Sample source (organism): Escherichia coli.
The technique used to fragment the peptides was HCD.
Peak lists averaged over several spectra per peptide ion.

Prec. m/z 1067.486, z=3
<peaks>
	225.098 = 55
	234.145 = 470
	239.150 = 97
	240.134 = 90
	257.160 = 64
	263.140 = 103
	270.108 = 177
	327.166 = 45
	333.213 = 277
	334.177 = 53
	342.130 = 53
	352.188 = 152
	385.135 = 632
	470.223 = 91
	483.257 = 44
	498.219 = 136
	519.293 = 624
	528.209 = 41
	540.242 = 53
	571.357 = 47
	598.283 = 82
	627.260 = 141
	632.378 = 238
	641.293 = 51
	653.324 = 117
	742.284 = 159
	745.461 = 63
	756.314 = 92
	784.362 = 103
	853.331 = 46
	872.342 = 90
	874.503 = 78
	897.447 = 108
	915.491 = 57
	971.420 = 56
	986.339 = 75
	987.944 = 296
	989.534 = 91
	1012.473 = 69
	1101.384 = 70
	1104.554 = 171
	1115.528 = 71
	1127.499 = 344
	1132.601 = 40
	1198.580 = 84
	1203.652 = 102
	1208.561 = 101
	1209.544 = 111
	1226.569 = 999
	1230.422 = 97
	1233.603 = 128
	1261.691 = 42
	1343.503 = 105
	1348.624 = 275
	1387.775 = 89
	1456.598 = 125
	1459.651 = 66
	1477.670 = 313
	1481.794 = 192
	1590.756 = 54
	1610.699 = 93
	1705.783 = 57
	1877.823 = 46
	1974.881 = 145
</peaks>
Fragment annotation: 234.145 (y2), 333.213 (y3), 519.293 (y4), 632.378 (y5), 745.461 (y6), 874.503 (y7), 989.534 (y8), 1104.554 (y9), 1233.603 (y10), 1348.624 (y11), 1477.670 (y12), 1590.756 (y13), 1705.783 (y14), 1877.823 (y16), 1974.881 (y17), 987.944 (y17++), 257.160 (b2), 483.257 (b4), 598.283 (b5), 784.362 (b6), 897.447 (b7), 1012.473 (b8), 1127.499 (b9), 1226.569 (b10), 1610.699 (b14), 1459.651 (y12-H2O), 239.150 (b2-H2O), 240.134 (b2-NH3), 1208.561 (b10-H2O), 1209.544 (b10-NH3), 1198.580 (a10), 270.108 (int. PGD), 342.130 (int. PED), 385.135 (int. PGDD), 498.219 (int. PGDDI), 528.209 (int. PEDW), 627.260 (int. PGDDIE), 641.293 (int. PEDWL), 756.314 (int. PEDWLD)
Peptide: KQPEDWLDDVPGDDIEDEDDEIIWVSK (99%)
Mods: none | Chemical formula: C140H206N32O54 | Calculated mass: 3199.4357 Da | Stretches of unproven order: K1-Q2, P3-E4, G12-D13, S26-K27